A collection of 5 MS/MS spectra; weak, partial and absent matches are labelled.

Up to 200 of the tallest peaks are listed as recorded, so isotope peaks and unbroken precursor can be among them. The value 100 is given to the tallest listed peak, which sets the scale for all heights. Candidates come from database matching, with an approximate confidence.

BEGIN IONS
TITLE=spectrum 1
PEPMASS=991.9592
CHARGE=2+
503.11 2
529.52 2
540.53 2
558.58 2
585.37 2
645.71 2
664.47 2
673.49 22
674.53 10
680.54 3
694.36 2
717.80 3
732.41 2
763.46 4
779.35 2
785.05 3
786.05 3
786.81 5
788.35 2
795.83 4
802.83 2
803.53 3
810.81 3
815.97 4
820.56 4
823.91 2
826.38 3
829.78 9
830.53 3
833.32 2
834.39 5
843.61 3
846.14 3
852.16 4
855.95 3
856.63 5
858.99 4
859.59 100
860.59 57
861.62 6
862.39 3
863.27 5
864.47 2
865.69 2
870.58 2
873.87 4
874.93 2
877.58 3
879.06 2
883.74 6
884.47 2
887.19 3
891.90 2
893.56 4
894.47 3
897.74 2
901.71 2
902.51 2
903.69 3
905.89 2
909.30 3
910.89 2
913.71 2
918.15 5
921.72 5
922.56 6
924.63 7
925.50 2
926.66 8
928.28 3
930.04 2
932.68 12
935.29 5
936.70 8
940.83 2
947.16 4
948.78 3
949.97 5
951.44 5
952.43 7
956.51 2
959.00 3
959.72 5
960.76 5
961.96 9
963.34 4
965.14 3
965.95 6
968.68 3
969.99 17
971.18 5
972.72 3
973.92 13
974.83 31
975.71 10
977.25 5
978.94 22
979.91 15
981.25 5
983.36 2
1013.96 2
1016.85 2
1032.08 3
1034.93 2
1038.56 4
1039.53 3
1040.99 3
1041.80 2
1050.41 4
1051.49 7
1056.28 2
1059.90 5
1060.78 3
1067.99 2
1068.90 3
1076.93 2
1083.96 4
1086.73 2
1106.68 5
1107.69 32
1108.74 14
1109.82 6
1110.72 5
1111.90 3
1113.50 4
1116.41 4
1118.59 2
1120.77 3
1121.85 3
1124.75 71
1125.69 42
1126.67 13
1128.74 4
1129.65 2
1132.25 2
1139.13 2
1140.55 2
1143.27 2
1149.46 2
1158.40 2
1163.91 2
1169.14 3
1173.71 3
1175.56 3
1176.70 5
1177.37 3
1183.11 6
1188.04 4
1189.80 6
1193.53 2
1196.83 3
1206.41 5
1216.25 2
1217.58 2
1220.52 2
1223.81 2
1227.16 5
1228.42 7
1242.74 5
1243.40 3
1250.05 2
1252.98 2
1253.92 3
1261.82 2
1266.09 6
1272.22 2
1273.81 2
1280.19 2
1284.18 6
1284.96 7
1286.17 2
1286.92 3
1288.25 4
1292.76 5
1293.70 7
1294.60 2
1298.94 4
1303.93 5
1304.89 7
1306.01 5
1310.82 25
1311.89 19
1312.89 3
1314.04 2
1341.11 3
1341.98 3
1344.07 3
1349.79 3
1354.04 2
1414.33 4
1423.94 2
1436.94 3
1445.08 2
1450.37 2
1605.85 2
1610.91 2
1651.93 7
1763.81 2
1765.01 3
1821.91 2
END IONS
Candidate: unknown

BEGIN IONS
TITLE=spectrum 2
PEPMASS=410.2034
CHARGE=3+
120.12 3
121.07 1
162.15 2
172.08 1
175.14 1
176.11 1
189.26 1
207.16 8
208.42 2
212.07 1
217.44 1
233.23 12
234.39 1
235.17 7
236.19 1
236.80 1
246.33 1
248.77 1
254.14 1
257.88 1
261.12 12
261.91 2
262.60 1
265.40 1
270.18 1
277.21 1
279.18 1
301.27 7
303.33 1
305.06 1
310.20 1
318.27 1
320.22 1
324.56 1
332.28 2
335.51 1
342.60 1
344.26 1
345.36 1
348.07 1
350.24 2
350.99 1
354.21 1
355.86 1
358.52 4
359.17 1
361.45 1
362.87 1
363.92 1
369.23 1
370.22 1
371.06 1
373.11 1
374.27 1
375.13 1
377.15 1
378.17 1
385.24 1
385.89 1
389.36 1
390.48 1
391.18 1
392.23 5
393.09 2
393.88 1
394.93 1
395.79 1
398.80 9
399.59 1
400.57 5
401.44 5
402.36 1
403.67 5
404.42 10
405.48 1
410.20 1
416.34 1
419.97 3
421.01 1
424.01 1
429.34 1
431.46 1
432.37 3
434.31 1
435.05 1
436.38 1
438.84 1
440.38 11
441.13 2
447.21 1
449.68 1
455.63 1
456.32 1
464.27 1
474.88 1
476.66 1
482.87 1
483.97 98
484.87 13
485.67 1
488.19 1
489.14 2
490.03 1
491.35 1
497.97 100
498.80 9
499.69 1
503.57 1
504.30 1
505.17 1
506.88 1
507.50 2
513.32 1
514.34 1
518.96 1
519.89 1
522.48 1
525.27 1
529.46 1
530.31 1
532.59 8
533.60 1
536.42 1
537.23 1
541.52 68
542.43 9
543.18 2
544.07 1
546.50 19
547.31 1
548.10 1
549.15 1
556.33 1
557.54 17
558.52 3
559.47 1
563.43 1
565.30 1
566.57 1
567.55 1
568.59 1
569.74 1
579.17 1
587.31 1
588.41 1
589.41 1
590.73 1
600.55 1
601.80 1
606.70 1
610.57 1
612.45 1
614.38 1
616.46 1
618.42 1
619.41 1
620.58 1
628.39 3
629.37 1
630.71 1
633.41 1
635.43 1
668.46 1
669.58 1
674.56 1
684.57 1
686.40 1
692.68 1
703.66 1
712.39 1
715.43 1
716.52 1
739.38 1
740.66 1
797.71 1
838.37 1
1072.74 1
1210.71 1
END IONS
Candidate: FSDYDANLKR
Confidence: 95%
Theoretical neutral mass: 1227.5884 Da
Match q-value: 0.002
Taxon: Selaginella moellendorffii
Fragment matches:
497.97 → y(8)++
541.52 → y(9)++
440.38 → y(7)++
404.42 → p-H2O+++
207.16 → a(2)
301.27 → y(5)++
235.17 → b(2)
358.52 → y(6)++
628.39 → b(5)
629.37 → b(5) isotope

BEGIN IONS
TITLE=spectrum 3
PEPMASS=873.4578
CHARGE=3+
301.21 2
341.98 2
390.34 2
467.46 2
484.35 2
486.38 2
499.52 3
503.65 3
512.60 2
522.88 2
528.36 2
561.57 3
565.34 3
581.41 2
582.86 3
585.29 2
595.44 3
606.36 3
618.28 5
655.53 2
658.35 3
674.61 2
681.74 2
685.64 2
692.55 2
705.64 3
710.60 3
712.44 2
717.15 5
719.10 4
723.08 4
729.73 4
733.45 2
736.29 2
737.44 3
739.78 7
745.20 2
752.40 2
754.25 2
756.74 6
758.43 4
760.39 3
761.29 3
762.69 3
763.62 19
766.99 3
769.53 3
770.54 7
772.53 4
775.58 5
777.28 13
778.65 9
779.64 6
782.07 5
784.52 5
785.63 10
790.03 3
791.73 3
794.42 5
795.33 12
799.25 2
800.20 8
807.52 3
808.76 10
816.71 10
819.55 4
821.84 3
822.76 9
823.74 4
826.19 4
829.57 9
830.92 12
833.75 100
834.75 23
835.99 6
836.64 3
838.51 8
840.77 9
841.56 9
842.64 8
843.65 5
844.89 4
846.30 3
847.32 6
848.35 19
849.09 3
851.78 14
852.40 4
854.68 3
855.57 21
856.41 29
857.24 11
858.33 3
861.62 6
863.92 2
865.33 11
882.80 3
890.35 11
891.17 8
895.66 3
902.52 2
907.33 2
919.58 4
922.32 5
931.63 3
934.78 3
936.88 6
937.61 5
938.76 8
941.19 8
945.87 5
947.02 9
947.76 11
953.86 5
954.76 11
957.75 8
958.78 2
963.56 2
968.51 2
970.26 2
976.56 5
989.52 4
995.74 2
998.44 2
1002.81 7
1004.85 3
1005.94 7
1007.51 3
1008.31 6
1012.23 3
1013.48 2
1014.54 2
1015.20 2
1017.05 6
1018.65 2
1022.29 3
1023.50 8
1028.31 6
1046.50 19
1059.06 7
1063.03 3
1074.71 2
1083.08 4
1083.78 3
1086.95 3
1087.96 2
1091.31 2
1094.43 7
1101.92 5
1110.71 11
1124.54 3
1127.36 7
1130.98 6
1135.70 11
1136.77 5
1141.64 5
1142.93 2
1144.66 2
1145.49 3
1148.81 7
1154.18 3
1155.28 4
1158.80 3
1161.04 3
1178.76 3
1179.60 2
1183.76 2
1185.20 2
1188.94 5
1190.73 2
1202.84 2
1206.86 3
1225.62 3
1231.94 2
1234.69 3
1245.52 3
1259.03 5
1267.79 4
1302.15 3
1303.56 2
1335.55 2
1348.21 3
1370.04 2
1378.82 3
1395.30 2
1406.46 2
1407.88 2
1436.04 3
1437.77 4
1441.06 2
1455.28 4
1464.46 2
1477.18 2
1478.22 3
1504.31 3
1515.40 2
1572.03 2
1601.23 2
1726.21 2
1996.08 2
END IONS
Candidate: no reliable match

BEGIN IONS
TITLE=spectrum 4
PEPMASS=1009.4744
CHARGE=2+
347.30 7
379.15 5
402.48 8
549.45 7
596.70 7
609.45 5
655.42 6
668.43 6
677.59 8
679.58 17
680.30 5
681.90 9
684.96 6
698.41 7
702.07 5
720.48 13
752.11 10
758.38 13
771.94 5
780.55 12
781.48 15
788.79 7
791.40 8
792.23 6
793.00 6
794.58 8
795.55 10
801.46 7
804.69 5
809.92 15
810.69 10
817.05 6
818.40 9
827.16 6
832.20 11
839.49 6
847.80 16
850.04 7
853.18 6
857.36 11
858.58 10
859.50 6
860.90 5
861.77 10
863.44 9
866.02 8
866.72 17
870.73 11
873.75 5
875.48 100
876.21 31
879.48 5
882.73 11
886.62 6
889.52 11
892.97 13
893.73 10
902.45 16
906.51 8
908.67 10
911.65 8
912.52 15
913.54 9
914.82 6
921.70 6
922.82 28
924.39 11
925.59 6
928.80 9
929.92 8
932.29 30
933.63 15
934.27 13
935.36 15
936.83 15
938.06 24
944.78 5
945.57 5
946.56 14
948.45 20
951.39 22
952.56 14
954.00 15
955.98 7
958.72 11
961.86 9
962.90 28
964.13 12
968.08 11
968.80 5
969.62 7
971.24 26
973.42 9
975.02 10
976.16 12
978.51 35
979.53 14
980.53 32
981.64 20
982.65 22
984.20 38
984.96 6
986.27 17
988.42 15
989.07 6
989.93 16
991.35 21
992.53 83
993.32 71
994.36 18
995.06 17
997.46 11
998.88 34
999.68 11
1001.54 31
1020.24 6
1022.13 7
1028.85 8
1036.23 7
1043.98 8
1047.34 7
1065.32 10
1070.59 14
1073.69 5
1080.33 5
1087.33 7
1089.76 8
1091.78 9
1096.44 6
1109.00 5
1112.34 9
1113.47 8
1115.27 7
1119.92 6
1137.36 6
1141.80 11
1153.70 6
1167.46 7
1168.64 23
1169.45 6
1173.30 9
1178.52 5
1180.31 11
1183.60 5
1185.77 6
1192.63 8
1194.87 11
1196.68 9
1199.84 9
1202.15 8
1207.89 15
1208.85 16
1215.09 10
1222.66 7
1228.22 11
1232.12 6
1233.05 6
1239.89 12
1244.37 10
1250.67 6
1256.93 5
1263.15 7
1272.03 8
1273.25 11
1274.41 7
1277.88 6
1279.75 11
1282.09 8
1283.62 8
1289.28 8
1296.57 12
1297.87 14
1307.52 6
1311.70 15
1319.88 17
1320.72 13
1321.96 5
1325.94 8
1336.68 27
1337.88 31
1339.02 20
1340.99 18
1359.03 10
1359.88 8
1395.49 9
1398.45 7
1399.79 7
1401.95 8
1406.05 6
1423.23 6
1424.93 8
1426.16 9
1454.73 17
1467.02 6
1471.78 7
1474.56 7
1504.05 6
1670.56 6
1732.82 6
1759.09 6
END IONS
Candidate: unassigned

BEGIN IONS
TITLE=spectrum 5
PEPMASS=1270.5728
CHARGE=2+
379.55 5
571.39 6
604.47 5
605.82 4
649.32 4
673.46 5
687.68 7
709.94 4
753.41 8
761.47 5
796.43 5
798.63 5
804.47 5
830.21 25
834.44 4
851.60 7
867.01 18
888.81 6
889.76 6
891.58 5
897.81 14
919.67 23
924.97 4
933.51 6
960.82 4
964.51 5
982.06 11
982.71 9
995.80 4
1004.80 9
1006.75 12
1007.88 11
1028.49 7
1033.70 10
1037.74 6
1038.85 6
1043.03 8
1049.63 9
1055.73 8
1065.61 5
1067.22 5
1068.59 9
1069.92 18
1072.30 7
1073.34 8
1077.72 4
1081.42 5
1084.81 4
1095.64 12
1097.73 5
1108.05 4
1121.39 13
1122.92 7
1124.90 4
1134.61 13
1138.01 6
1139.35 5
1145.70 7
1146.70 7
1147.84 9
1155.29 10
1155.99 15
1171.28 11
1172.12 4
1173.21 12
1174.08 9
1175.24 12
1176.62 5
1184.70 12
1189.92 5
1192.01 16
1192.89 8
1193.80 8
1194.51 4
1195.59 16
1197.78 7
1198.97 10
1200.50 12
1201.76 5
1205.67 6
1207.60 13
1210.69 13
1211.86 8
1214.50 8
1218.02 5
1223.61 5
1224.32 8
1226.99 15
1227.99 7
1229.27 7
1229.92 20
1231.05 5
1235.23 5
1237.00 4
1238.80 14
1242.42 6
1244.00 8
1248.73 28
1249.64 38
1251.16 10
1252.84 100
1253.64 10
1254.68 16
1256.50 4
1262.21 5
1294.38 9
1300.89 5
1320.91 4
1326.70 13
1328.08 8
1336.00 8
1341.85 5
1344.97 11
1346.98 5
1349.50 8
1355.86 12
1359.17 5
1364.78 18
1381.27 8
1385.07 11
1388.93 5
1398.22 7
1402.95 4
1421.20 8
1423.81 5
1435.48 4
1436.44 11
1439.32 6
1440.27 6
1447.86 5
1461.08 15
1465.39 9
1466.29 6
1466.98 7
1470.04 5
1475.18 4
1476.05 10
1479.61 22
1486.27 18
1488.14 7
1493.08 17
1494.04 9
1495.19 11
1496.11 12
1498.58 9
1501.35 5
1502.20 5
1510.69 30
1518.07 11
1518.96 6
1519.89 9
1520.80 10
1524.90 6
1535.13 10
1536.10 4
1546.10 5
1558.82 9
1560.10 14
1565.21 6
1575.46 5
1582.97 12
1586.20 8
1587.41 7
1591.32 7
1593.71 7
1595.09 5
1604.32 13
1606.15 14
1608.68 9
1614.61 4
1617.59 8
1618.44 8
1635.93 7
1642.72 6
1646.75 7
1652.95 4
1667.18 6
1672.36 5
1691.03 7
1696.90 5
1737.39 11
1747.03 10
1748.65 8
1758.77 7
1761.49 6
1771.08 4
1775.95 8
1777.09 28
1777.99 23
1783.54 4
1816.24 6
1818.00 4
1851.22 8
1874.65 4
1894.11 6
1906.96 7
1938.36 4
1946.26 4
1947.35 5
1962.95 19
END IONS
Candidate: DGYEIWGNIGDQWSDISGSAAGNK
Confidence: 45%
Fragment matches:
1777.09 → y(18)
919.67 → y(10)
1777.99 → y(18) isotope
1962.95 → y(19)
1493.08 → y(15)
1606.15 → y(16)
1006.75 → y(11)
1494.04 → y(15) isotope
604.47 → y(7)
1077.72 → a(10)

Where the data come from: Organism(s): Selaginella moellendorffii. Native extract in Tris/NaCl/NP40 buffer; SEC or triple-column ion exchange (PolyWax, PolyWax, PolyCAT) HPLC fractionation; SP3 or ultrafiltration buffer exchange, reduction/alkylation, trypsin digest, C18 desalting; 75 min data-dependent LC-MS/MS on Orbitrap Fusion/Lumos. Proteins were cut into peptides with trypsin. Analysis was carried out on Orbitrap Fusion Lumos. MS2 resolution: low (0.5 m/z tolerance).